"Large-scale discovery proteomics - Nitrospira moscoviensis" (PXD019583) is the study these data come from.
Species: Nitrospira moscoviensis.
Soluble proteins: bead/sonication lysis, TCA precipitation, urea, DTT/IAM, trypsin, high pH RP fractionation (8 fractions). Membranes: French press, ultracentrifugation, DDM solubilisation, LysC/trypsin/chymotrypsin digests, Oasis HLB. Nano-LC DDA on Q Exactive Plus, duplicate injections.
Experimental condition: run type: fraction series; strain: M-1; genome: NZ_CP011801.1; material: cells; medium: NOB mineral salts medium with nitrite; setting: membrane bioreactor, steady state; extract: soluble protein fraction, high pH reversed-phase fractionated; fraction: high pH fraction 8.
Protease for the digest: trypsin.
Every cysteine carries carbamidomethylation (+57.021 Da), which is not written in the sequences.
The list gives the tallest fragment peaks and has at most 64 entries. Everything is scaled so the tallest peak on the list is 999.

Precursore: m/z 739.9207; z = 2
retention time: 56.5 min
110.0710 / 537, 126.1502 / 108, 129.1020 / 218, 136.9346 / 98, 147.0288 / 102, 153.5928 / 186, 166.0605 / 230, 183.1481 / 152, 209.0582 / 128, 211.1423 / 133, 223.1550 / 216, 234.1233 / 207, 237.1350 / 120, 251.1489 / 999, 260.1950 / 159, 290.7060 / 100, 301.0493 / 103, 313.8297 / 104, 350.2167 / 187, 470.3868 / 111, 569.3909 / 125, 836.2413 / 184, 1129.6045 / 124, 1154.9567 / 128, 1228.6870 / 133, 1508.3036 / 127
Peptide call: LHVIDATCPLVIK
P(correct): 90%
Competing matches: nothing close
Elemental formula: C67H115N17O18S; Calculated mass: 1477.8327 Da; Share of listed intensity explained: 57%; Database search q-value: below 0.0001; From protein: 4-hydroxy-3-methylbut-2-enyl diphosphate reductase (ispH, A0A0K2G964); Protein positions: 89-101; Species: Nitrospira moscoviensis; Measured neutral mass: 1477.827 Da; Stretches of unproven order: L1-H2, I4-V11, I12-K13
Fragment ions: 110.0710 imm(H) | 129.1020 y1-H2O | 183.1481 internal PL-CO | 211.1423 internal PL | 223.1550 a2 | 237.1350 internal HV | 251.1489 b2 | 260.1950 y2 | 350.2167 b3 | 1228.6870 y11